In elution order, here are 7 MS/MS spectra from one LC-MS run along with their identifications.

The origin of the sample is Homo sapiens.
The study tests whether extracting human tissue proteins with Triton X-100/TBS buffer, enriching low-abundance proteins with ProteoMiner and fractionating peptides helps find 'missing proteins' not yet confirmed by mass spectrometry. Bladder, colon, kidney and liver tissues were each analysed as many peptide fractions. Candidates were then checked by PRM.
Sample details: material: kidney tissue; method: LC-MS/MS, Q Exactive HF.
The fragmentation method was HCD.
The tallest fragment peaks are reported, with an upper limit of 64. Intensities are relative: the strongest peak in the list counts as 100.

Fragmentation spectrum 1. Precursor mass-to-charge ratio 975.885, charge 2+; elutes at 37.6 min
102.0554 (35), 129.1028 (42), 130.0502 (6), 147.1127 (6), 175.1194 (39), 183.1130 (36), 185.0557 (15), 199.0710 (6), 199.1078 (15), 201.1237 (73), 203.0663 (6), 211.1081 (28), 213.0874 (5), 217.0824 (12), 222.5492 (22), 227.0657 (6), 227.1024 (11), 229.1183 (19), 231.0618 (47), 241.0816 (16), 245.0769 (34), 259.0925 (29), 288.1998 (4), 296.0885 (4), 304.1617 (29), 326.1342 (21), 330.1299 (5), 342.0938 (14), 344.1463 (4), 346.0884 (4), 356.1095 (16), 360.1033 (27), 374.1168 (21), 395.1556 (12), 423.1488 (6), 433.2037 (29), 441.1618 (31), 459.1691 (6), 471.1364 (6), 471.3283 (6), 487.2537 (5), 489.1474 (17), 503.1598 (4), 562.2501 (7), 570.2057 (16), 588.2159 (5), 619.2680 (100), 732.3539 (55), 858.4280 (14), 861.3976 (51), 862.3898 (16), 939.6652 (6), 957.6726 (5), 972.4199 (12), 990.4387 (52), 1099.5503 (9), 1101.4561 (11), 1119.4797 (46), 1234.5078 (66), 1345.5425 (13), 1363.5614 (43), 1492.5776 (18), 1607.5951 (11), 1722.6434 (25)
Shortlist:
#1 EVDDEEDEEELGEEER (confidence 99%)
Calculated mass: 1949.7498 Da
Ion assignments:
102.0554 35 a(1)
129.1028 42 ?
130.0502 6 ?
147.1127 6 ?
175.1194 39 y(1)
183.1130 36 ?
185.0557 15 ?
199.0710 6 ?
199.1078 15 ?
201.1237 73 a(2)
203.0663 6 internal DD-28
211.1081 28 b(2)-18
213.0874 5 ?
217.0824 12 internal DE-28
222.5492 22 ?
227.0657 6 internal DE-18
227.1024 11 ?
229.1183 19 b(2)
231.0618 47 internal DD
241.0816 16 internal EE-18
245.0769 34 internal DE
259.0925 29 internal EE
288.1998 4 ?
296.0885 4 ?
304.1617 29 y(2)
326.1342 21 b(3)-18
330.1299 5 internal VDD
342.0938 14 internal DDE-18
344.1463 4 b(3)
346.0884 4 ?
356.1095 16 internal DEE-18
360.1033 27 internal DDE
374.1168 21 internal DEE
395.1556 12 ?
423.1488 6 ?
433.2037 29 y(3)
441.1618 31 b(4)-18
459.1691 6 b(4)
471.1364 6 ?
471.3283 6 ?
487.2537 5 ?
489.1474 17 internal DDEE
503.1598 4 internal EEDE
562.2501 7 y(4)
570.2057 16 b(5)-18
588.2159 5 b(5)
619.2680 100 y(5)
732.3539 55 y(6)
858.4280 14 ?
861.3976 51 y(7)
862.3898 16 ?
939.6652 6 ?
957.6726 5 ?
972.4199 12 y(8)-18
990.4387 52 y(8)
1099.5503 9 ?
1101.4561 11 ?
1119.4797 46 y(9)
1234.5078 66 y(10)
1345.5425 13 y(11)-18
1363.5614 43 y(11)
1492.5776 18 y(12)
1607.5951 11 ?
1722.6434 25 y(14)

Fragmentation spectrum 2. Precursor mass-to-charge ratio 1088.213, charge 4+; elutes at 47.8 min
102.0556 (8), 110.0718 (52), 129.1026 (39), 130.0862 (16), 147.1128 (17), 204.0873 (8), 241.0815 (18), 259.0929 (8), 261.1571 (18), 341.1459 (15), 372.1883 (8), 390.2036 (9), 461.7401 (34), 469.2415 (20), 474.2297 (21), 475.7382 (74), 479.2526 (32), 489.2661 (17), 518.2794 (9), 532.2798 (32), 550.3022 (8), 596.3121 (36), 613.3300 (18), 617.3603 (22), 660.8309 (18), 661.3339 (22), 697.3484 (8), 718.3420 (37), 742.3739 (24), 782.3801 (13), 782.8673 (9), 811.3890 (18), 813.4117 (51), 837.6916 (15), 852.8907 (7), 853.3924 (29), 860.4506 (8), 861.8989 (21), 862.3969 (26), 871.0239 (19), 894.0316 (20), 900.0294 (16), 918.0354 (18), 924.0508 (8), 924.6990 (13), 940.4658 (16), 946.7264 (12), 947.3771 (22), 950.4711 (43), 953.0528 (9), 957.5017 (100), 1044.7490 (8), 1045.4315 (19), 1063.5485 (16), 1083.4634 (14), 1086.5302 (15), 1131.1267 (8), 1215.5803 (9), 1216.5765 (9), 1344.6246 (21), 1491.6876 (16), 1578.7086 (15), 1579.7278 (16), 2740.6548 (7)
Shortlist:
#1 LRDDEAHLQEDQGEEEC[+57.0215]FHDC[+57.0215]SASFEEEPGADKVENK (confidence 90%)
Calculated mass: 4348.8033 Da
Ion assignments:
102.0556 8 immonium E
110.0718 52 immonium H
129.1026 39 y(1)-18
130.0862 16 y(1)-17
147.1128 17 y(1)
204.0873 8 ?
241.0815 18 ?
259.0929 8 ?
261.1571 18 y(2)
341.1459 15 internal PGAD
372.1883 8 y(3)-18
390.2036 9 y(3)
461.7401 34 ?
469.2415 20 internal PGADK
474.2297 21 ?
475.7382 74 b(8)^2+
479.2526 32 y(9)^2+
489.2661 17 y(4)
518.2794 9 ?
532.2798 32 ?
550.3022 8 ?
596.3121 36 ?
613.3300 18 ?
617.3603 22 y(5)
660.8309 18 ?
661.3339 22 ?
697.3484 8 ?
718.3420 37 ?
742.3739 24 ?
782.3801 13 ?
782.8673 9 ?
811.3890 18 ?
813.4117 51 ?
837.6916 15 ?
852.8907 7 ?
853.3924 29 ?
860.4506 8 y(8)
861.8989 21 ?
862.3969 26 ?
871.0239 19 ?
894.0316 20 ?
900.0294 16 ?
918.0354 18 ?
924.0508 8 ?
924.6990 13 b(23)^3+
940.4658 16 y(9)-17
946.7264 12 ?
947.3771 22 ?
950.4711 43 b(8)
953.0528 9 ?
957.5017 100 y(9)
1044.7490 8 ?
1045.4315 19 ?
1063.5485 16 ?
1083.4634 14 ?
1086.5302 15 y(10)
1131.1267 8 ?
1215.5803 9 y(11)
1216.5765 9 y(11) M+1
1344.6246 21 y(12)
1491.6876 16 y(13)
1578.7086 15 y(14)
1579.7278 16 ?
2740.6548 7 ?

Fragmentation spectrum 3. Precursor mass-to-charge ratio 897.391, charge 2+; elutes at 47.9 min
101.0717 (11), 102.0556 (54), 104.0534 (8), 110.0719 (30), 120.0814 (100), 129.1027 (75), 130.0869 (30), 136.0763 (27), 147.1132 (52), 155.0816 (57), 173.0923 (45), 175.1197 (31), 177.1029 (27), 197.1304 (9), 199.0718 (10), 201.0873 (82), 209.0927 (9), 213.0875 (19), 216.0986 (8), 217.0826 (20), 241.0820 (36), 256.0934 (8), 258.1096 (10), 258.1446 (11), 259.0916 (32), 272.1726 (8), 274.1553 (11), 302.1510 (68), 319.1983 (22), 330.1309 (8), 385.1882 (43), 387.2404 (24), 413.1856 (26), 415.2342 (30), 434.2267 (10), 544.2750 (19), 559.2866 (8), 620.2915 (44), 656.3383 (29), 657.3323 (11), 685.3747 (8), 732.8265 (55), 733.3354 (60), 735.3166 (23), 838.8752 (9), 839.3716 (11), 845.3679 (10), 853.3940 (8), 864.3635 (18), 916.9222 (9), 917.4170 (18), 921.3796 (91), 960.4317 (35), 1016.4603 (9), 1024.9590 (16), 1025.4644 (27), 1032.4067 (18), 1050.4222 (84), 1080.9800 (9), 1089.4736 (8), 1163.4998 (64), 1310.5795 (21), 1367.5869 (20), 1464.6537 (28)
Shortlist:
#1 AEEPGFLEGEDGEDTAK (confidence 99%)
Calculated mass: 1792.7639 Da
Ion assignments:
101.0717 11 ?
102.0556 54 immonium E
104.0534 8 ?
110.0719 30 ?
120.0814 100 immonium F
129.1027 75 y(1)-18
130.0869 30 y(1)-17
136.0763 27 ?
147.1132 52 y(1)
155.0816 57 internal PG
173.0923 45 a(2)
175.1197 31 ?
177.1029 27 ?
197.1304 9 ?
199.0718 10 internal DT-18
201.0873 82 b(2)
209.0927 9 ?
213.0875 19 ?
216.0986 8 ?
217.0826 20 internal DT
241.0820 36 internal EE-18
256.0934 8 ?
258.1096 10 ?
258.1446 11 ?
259.0916 32 internal EE
272.1726 8 ?
274.1553 11 ?
302.1510 68 internal PGF
319.1983 22 y(3)
330.1309 8 b(3)
385.1882 43 ?
387.2404 24 ?
413.1856 26 ?
415.2342 30 internal PGFL
434.2267 10 y(4)
544.2750 19 internal PGFLE
559.2866 8 ?
620.2915 44 y(6)
656.3383 29 ?
657.3323 11 ?
685.3747 8 ?
732.8265 55 y(14)^2+
733.3354 60 ?
735.3166 23 y(7)
838.8752 9 ?
839.3716 11 ?
845.3679 10 ?
853.3940 8 ?
864.3635 18 y(8)
916.9222 9 ?
917.4170 18 ?
921.3796 91 y(9)
960.4317 35 ?
1016.4603 9 ?
1024.9590 16 ?
1025.4644 27 ?
1032.4067 18 y(10)-18
1050.4222 84 y(10)
1080.9800 9 ?
1089.4736 8 ?
1163.4998 64 y(11)
1310.5795 21 y(12)
1367.5869 20 y(13)
1464.6537 28 y(14)

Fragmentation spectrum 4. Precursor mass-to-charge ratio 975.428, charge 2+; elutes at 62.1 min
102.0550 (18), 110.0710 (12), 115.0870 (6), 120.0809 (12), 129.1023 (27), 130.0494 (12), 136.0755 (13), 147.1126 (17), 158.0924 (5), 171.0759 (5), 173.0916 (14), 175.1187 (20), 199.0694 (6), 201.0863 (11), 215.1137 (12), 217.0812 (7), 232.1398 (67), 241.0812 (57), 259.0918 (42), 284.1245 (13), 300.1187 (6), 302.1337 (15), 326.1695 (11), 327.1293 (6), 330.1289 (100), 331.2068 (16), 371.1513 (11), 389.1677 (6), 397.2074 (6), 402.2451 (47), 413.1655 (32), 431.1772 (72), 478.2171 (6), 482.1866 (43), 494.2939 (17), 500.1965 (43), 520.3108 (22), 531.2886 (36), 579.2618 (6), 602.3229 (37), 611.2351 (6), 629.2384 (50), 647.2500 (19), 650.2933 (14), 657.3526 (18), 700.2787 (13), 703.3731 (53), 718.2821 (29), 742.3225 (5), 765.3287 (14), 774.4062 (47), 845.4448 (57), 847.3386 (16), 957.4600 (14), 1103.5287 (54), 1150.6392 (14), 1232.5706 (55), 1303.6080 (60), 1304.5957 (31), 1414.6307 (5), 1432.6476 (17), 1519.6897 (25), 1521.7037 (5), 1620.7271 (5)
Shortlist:
#1 [+42.0106]-SEATSEAEEEAATAEAVGR (confidence 99%)
Calculated mass: 1948.8498 Da
Ion assignments:
102.0550 18 a(1)
110.0710 12 ?
115.0870 6 ?
120.0809 12 ?
129.1023 27 ?
130.0494 12 b(1)
136.0755 13 ?
147.1126 17 ?
158.0924 5 y(1)-17
171.0759 5 ?
173.0916 14 internal AT
175.1187 20 y(1)
199.0694 6 internal SE-18
201.0863 11 internal EA
215.1137 12 y(2)-17
217.0812 7 internal SE
232.1398 67 y(2)
241.0812 57 b(2)-18
259.0918 42 b(2)
284.1245 13 ?
300.1187 6 ?
302.1337 15 a(3)
326.1695 11 ?
327.1293 6 ?
330.1289 100 b(3)
331.2068 16 y(3)
371.1513 11 ?
389.1677 6 internal EATS
397.2074 6 ?
402.2451 47 y(4)
413.1655 32 b(4)-18
431.1772 72 b(4)
478.2171 6 ?
482.1866 43 ?
494.2939 17 ?
500.1965 43 b(5)-18
520.3108 22 ?
531.2886 36 y(5)
579.2618 6 ?
602.3229 37 y(6)
611.2351 6 ?
629.2384 50 b(6)-18
647.2500 19 b(6)
650.2933 14 ?
657.3526 18 ?
700.2787 13 b(7)-18
703.3731 53 y(7)
718.2821 29 b(7)
742.3225 5 ?
765.3287 14 ?
774.4062 47 y(8)
845.4448 57 y(9)
847.3386 16 ?
957.4600 14 y(10)-17
1103.5287 54 y(11)
1150.6392 14 ?
1232.5706 55 y(12)
1303.6080 60 y(13)
1304.5957 31 ?
1414.6307 5 y(14)-18
1432.6476 17 y(14)
1519.6897 25 y(15)
1521.7037 5 ?
1620.7271 5 y(16)

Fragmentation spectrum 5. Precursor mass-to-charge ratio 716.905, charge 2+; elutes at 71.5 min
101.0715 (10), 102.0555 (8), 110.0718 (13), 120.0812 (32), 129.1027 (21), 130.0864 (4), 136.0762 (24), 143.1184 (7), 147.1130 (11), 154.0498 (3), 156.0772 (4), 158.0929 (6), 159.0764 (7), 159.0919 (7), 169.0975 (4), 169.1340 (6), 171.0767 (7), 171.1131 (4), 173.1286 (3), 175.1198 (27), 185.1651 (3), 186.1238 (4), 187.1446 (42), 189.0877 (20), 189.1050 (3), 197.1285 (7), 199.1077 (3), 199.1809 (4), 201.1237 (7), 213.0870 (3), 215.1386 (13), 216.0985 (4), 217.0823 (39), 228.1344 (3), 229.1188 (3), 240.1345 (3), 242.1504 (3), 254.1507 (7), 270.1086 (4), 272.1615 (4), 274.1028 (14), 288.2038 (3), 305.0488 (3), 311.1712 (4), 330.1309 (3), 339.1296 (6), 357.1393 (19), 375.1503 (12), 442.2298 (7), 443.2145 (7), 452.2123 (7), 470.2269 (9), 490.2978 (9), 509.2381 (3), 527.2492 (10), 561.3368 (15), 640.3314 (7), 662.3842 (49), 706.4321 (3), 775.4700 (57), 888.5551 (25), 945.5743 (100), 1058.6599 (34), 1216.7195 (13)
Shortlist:
#1 SEGTLGLITATTLR (confidence 99%)
Calculated mass: 1431.7933 Da
Ion assignments:
101.0715 10 ?
102.0555 8 immonium E
110.0718 13 ?
120.0812 32 ?
129.1027 21 ?
130.0864 4 ?
136.0762 24 ?
143.1184 7 internal LG-28
147.1130 11 ?
154.0498 3 ?
156.0772 4 ?
158.0929 6 y(1)-17
159.0764 7 internal GT
159.0919 7 ?
169.0975 4 ?
169.1340 6 ?
171.0767 7 ?
171.1131 4 internal LG
173.1286 3 ?
175.1198 27 y(1)
185.1651 3 ?
186.1238 4 ?
187.1446 42 internal TL-28
189.0877 20 a(2)
189.1050 3 ?
197.1285 7 internal TL-18
199.1077 3 ?
199.1809 4 ?
201.1237 7 ?
213.0870 3 ?
215.1386 13 internal TL
216.0985 4 ?
217.0823 39 b(2)
228.1344 3 ?
229.1188 3 ?
240.1345 3 ?
242.1504 3 ?
254.1507 7 internal GTL-18
270.1086 4 ?
272.1615 4 internal GTL
274.1028 14 b(3)
288.2038 3 y(2)
305.0488 3 ?
311.1712 4 ?
330.1309 3 ?
339.1296 6 ?
357.1393 19 b(4)-18
375.1503 12 b(4)
442.2298 7 ?
443.2145 7 ?
452.2123 7 ?
470.2269 9 b(5)-18
490.2978 9 y(4)
509.2381 3 ?
527.2492 10 b(6)-18
561.3368 15 y(5)
640.3314 7 b(7)-18
662.3842 49 y(6)
706.4321 3 ?
775.4700 57 y(7)
888.5551 25 y(8)
945.5743 100 y(9)
1058.6599 34 y(10)
1216.7195 13 y(12)

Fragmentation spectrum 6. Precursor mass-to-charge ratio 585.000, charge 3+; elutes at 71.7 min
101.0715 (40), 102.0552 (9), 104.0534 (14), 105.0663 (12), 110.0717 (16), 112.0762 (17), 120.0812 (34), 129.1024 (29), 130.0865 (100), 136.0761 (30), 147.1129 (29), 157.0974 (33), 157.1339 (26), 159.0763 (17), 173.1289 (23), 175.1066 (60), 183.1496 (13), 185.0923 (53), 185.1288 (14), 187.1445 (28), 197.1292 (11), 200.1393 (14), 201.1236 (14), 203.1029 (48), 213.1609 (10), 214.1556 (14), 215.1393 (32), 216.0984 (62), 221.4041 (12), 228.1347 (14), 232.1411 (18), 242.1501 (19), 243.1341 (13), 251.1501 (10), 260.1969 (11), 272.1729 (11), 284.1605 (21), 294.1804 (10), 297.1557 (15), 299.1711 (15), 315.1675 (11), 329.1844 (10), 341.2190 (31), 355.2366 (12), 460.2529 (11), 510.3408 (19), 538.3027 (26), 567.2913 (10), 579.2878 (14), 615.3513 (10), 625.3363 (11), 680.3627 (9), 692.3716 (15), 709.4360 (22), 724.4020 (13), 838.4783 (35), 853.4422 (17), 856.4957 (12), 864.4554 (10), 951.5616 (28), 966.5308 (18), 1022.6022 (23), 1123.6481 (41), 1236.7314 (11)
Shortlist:
#1 TTVSQITAIEAQHLLK (confidence 99%)
Calculated mass: 1751.9781 Da
Ion assignments:
101.0715 40 immonium Q
102.0552 9 immonium E
104.0534 14 ?
105.0663 12 ?
110.0717 16 immonium H
112.0762 17 ?
120.0812 34 ?
129.1024 29 y(1)-18
130.0865 100 y(1)-17
136.0761 30 ?
147.1129 29 y(1)
157.0974 33 ?
157.1339 26 ?
159.0763 17 ?
173.1289 23 ?
175.1066 60 a(2)
183.1496 13 ?
185.0923 53 b(2)-18
185.1288 14 ?
187.1445 28 y(3)^2+
197.1292 11 ?
200.1393 14 ?
201.1236 14 ?
203.1029 48 b(2)
213.1609 10 ?
214.1556 14 ?
215.1393 32 ?
216.0984 62 ?
221.4041 12 ?
228.1347 14 ?
232.1411 18 ?
242.1501 19 ?
243.1341 13 ?
251.1501 10 ?
260.1969 11 y(2)
272.1729 11 ?
284.1605 21 b(3)-18
294.1804 10 ?
297.1557 15 internal VSQ-18
299.1711 15 ?
315.1675 11 internal VSQ
329.1844 10 internal SQI
341.2190 31 ?
355.2366 12 ?
460.2529 11 ?
510.3408 19 y(4)
538.3027 26 ?
567.2913 10 ?
579.2878 14 ?
615.3513 10 ?
625.3363 11 ?
680.3627 9 ?
692.3716 15 ?
709.4360 22 y(6)
724.4020 13 ?
838.4783 35 y(7)
853.4422 17 ?
856.4957 12 ?
864.4554 10 ?
951.5616 28 y(8)
966.5308 18 ?
1022.6022 23 y(9)
1123.6481 41 y(10)
1236.7314 11 y(11)
Probably mixed in: TTLEVSPFFK (2+), giving 294.1804 [y(2)]; 538.3027 [y(4)]; 625.3363 [y(5)]; 724.4020 [y(6)]; 853.4422 [y(7)]; 966.5308 [y(8)]

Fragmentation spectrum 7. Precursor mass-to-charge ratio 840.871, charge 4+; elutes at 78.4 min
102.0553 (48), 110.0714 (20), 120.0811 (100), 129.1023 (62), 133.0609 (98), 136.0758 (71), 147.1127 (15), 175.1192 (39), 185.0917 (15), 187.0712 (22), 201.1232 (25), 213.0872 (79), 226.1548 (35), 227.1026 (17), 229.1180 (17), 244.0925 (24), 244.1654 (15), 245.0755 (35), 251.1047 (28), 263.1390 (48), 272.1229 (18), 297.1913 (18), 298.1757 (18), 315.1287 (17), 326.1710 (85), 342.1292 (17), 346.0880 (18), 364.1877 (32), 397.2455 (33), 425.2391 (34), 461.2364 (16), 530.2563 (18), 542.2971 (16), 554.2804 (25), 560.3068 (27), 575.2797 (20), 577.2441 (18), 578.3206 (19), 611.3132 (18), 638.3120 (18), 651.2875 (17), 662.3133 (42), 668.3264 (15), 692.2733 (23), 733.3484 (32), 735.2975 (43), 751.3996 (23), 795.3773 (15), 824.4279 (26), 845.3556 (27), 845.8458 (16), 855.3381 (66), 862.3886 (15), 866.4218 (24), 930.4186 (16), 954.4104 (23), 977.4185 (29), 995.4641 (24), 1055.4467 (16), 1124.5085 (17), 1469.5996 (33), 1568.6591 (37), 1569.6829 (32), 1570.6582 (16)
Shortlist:
#1 APKPEDIDEEDDDVPDLVENFDEASKNEAN isolated at M+1 (confidence 90%)
Calculated mass: 3358.4485 Da
Ion assignments:
102.0553 48 immonium E
110.0714 20 ?
120.0811 100 immonium F
129.1023 62 ?
133.0609 98 y(1)
136.0758 71 ?
147.1127 15 ?
175.1192 39 ?
185.0917 15 ?
187.0712 22 y(2)-17
201.1232 25 ?
213.0872 79 ?
226.1548 35 ?
227.1026 17 ?
229.1180 17 ?
244.0925 24 ?
244.1654 15 ?
245.0755 35 ?
251.1047 28 ?
263.1390 48 ?
272.1229 18 ?
297.1913 18 b(3)
298.1757 18 ?
315.1287 17 y(3)-18
326.1710 85 internal PDL
342.1292 17 internal PED
346.0880 18 internal DDD
364.1877 32 ?
397.2455 33 ?
425.2391 34 internal VPDL
461.2364 16 ?
530.2563 18 ?
542.2971 16 ?
554.2804 25 internal PDLVE
560.3068 27 ?
575.2797 20 y(5)
577.2441 18 ?
578.3206 19 ?
611.3132 18 ?
638.3120 18 b(6)
651.2875 17 ?
662.3133 42 y(6)
668.3264 15 internal PDLVEN
692.2733 23 ?
733.3484 32 y(7)
735.2975 43 b(13)^2+
751.3996 23 b(7)
795.3773 15 ?
824.4279 26 ?
845.3556 27 y(8)-17
845.8458 16 ?
855.3381 66 ?
862.3886 15 y(8)
866.4218 24 b(8)
930.4186 16 ?
954.4104 23 ?
977.4185 29 y(9)
995.4641 24 b(9)
1055.4467 16 ?
1124.5085 17 b(10)
1469.5996 33 b(13)
1568.6591 37 b(14)
1569.6829 32 b(28)-18^2+
1570.6582 16 ?